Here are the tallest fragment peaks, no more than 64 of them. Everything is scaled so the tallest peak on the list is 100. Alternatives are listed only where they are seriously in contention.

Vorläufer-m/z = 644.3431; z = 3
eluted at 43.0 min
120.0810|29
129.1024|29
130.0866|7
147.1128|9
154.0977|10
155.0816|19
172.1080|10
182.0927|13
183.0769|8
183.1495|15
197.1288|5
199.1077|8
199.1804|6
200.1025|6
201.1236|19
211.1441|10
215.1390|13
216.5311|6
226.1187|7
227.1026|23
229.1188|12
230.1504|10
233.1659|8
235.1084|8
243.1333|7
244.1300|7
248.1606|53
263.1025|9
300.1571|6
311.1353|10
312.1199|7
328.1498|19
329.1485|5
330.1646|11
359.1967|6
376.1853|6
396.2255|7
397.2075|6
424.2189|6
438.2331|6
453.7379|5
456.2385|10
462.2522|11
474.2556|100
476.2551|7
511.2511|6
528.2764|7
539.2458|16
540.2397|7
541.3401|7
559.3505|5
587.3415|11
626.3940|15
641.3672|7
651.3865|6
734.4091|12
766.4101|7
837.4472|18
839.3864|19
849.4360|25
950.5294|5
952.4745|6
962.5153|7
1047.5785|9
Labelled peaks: 147.1128 y1 +K; 248.1606 y2 +T; 474.2556 y4 +PE; 587.3415 y5 +L; 734.4091 y6 +F; 849.4360 y7 +D; 962.5153 y8 +L; 200.1025 b2 +QA; 329.1485 b3 +E; 129.1024 y1-18; 130.0866 y1-17; 230.1504 y2-18; 359.1967 y3-18; 229.1188 y4-17(2+); 182.0927 b2-18; 183.0769 b2-17; 311.1353 b3-18; 312.1199 b3-17; 424.2189 b4-18; 539.2458 b5-18; 839.3864 b8-17; 952.4745 b9-17; 172.1080 a2; 183.1495 int. LP-28; 199.1077 int. PE-28; 211.1441 int. LP; 215.1390 int. EL-28; 227.1026 int. PE; 235.1084 int. DF-28; 243.1333 int. EL; 244.1300 int. DK; 263.1025 int. DF; 328.1498 int. PET; 376.1853 int. LDF; 120.0810 imm F
Top hit: QAELDKGNLLDFLPETK - 99%
Modified residues: none; Molecular formula: C86H139N21O29; Theoretical neutral mass: 1930.0048 Da; Matched intensity: 69%; Backbone bonds with an ion: 9 of 16; Measured neutral mass: 1930.007 Da; Residues the ladder does not order: Q1-A2, L4-L9, P14-E15

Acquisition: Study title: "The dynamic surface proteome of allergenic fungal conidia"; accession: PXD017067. Experimental condition: organism: Alternaria alternata; material: resting conidia. The digest was prepared with trypsin. Mass spectrometer used: Q Exactive.